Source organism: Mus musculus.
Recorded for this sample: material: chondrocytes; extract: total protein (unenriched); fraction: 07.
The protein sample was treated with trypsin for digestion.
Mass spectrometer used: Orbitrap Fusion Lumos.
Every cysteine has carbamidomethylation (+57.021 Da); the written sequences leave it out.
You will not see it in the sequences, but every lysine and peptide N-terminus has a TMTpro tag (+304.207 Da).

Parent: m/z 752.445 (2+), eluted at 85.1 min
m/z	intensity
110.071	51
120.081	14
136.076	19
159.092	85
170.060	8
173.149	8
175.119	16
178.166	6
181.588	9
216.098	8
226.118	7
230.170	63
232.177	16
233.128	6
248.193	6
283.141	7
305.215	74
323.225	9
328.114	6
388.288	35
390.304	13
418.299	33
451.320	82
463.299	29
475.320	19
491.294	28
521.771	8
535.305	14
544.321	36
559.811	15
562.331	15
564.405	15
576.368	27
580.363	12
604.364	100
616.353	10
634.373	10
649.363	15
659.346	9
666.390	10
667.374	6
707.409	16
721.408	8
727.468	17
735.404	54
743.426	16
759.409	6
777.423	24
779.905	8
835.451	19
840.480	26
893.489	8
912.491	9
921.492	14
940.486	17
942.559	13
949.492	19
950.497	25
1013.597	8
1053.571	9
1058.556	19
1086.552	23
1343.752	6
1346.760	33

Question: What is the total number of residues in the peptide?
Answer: Residue count: 7.

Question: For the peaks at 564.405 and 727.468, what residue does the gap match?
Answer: A difference of 163.063 is observed; it matches tyrosine (Y), residue mass 163.063.

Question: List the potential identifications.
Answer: WASQYLK
ID confidence: 99%

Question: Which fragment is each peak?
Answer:
| m/z | ion |
|---|---|
| 159.09 | immonium W |
| 451.32 | y1 |
| 305.22 | tag ion |
| 544.32 | b2-H2O |
| 463.30 | a1 |
| 491.29 | b1 |
| 777.42 | b4 |
| 136.08 | immonium Y |
| 940.49 | b5 |
| 727.47 | y3 |
| 564.41 | y2 |
| 649.36 | b3 |
| 562.33 | b2 |
| 942.56 | y5 |
| 1053.57 | b6 |
| 912.49 | a5 |
| 1013.60 | y6 |
| 759.41 | b4-H2O |
Likely co-fragmented peptide: TEVSNNHVLIYLDK, charge 3, m/z 751.76; its peaks: b2 535.31, b3 634.37, b4 721.41, b5 835.45, b6 949.49, b7 1086.55